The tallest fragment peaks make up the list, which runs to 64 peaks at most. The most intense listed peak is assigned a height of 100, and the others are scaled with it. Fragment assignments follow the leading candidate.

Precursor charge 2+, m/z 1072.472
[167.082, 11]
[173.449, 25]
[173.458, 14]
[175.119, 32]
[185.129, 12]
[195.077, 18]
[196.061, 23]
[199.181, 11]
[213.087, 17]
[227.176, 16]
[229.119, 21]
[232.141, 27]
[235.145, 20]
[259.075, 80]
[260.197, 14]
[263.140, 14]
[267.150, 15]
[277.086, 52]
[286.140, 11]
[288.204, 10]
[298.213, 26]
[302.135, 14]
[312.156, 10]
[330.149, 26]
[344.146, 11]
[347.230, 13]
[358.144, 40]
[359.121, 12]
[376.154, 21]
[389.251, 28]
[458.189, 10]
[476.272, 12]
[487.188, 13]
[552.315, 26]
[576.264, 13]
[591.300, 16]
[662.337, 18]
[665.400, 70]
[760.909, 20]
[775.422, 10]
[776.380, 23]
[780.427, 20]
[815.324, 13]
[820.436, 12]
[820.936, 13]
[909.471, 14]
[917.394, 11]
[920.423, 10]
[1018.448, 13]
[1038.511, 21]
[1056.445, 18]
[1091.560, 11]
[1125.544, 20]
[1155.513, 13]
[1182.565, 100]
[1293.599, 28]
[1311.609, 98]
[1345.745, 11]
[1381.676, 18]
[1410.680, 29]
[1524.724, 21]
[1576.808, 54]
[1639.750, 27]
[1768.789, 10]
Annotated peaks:
y1	175.119
y2	288.204
y3	389.251
y4	552.315
y5	665.400
y6	780.427
y7	909.471
y8	1038.511
y9	1125.544
y10	1182.565
y11	1311.609
y12	1410.680
y13	1524.724
y14	1639.750
y15	1768.789
b2	277.086
b3	376.154
y11-H2O	1293.599
b2-CH4SO	213.087
b2-H2O	259.075
b3-CH4SO	312.156
b3-H2O	358.144
b4-H2O	487.188
b7-H2O	815.324
int VE	229.119
int VEG	286.140
int VED	344.146
int EDN	359.121
int VEDN	458.189
Best match: EM[Oxidation]VEDNVEGSEEDLYTLR
Estimated confidence: 99%
Could also be: n/a
Modifications: oxidation on M2
Elemental formula: C88H138N22O38S
Calculated monoisotopic mass: 2142.9263 Da
Share of listed intensity explained: 59%
Cleavages seen: 16 of 17
Organism: Fusobacterium nucleatum
Neutral mass: 2142.929 Da
Residues the ladder does not order: E1-M2

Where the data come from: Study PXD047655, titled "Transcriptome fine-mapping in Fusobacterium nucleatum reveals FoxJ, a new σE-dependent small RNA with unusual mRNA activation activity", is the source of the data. Material from Fusobacterium nucleatum subsp. nucleatum ATCC 23726 was analysed. Sample details: strain: ATCC 23726; material: cells; genome: NZ_CP028109.1. Protein cleavage by trypsin. Fragmentation by HCD; spectra measured on Orbitrap Fusion.